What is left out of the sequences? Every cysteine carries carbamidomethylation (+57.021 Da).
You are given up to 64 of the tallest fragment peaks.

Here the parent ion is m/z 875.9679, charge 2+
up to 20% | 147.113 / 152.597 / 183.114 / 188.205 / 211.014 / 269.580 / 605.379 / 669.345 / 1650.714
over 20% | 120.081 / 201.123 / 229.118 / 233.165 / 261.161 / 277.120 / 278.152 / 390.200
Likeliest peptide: LFEVEVESVNTLLMK (very likely, 90%)
Mods: none | Chemical formula: C79H131N17O25S | Precursor error: -0.6 ppm | Matched intensity: 81% | Backbone bonds with an ion: 5 of 14 | Protein match: Large ribosomal subunit protein uL23 (rplW, B4F1I6) | Protein positions: 50-64 | Residues whose order the peaks leave open: L1-F2, V4-N10, T11-L13
Ion assignments: 120.081 immonium F | 147.113 y(1) | 201.123 int. EV-28 | 229.118 int. EV | 233.165 a(2) | 261.161 b(2) | 277.120 int. FE | 278.152 y(2) | 390.200 b(3) | 605.379 y(5)

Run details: Species listed for the study: Candida albicans and Proteus mirabilis HI4320. Enzyme used for proteolysis: trypsin. The mass spectrometer was Q Exactive HF.